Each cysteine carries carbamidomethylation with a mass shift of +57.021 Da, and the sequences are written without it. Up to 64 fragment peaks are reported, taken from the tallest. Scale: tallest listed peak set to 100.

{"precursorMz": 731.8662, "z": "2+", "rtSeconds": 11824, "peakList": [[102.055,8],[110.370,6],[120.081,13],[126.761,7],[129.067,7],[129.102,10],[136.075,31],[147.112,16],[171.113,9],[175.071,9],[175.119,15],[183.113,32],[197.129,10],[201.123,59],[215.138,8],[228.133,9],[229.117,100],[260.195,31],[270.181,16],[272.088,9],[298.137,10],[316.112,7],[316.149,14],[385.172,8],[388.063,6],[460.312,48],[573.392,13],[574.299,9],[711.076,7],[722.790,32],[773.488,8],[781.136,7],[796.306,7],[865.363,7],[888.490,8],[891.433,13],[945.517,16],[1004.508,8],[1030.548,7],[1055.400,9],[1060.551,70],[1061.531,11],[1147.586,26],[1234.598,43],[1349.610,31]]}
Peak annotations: 147.11 -> y1+, 260.20 -> y2+, 460.31 -> y4+, 573.39 -> y5+, 773.49 -> y7+, 888.49 -> y8+, 945.52 -> y9+, 1060.55 -> y10+, 1147.59 -> y11+, 574.30 -> y11++, 1234.60 -> y12+, 229.12 -> b2+, 316.15 -> b3+, 129.10 -> y1-H2O+, 298.14 -> b3-H2O+, 385.17 -> b4-H2O+, 201.12 -> a2+, 175.07 -> SS internal, 316.11 -> DEA internal, 102.06 -> Imm-E
ID: IDSSN(deam)GDEAISIIK (99%)
Mods: deamidation on N5 | Molecular formula: C61H103N15O26 | Monoisotopic mass: 1461.7199 Da | Precursor error: -1.4 ppm | Intensity explained: 62% | Cleavages seen: 10 of 13 | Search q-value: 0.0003 | Protein: 2-hydroxyacyl-CoA lyase 2 (TRIADDRAFT_51690, B3RKI2) | Residues: 612-625 | Observed mass: 1461.718 Da | Residues whose order the peaks leave open: I1-D2, E8-A9, S11-I12

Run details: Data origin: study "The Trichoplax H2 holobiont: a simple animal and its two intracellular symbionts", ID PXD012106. organism=Trichoplax sp. H2. The sample: material: whole animals. Enzyme used for proteolysis: trypsin. Note that the data were acquired on Q Exactive with HCD fragmentation.